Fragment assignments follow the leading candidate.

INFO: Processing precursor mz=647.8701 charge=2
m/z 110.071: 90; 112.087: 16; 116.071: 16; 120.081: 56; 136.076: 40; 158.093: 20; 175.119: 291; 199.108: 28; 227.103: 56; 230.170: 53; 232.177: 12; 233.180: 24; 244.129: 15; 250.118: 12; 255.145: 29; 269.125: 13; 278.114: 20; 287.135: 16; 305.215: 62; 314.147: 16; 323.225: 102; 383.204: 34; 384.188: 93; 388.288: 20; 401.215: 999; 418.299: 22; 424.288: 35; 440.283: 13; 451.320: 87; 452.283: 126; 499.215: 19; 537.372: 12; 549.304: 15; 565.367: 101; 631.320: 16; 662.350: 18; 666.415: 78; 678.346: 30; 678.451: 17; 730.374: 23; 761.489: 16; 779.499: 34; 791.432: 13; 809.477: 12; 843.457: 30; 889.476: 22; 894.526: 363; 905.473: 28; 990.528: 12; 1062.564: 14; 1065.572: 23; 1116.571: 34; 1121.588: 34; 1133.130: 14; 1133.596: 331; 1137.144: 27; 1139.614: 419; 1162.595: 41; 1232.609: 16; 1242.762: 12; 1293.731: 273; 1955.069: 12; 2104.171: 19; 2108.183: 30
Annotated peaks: {"175.12": "y1", "401.22": "y3", "730.37": "y6", "843.46": "y7", "452.28": "b1", "565.37": "b2", "666.42": "b3", "779.50": "b4", "894.53": "b5", "158.09": "y1-NH3", "287.14": "y2-NH3", "383.20": "y3-H2O", "384.19": "y3-NH3", "499.22": "y4-NH3", "761.49": "b4-H2O", "424.29": "a1", "537.37": "a2", "199.11": "int PE-CO", "227.10": "int PE", "112.09": "R-NH3 immonium", "120.08": "F immonium", "305.22": "tag ion"}
Peptide call: [+304.2071]-FITIDPER
Estimated confidence: 0.99
Elemental formula: C53[13C]7H96N12[15N]2O17 | Precursor error: +0.2 ppm | Matched intensity: 55% | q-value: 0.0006 | Source protein: Similar to SCO cytochrome oxidase deficient homolog 1 (Yeast) (Predicted) (Sco1, A6HFH6) | Position in protein: 183-190 | Measured neutral mass: 1293.726 Da | Specificity: one end was not made by the enzyme | Order taken from the database: P6-E7

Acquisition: Species sampled: Rattus norvegicus. Sample conditions: material: hippocampus; time: young adult (8 weeks old at start); tmt mix: ethanol gavage and water gavage rats; fraction: 5. enzyme=trypsin. The peptides were measured on Q Exactive HF.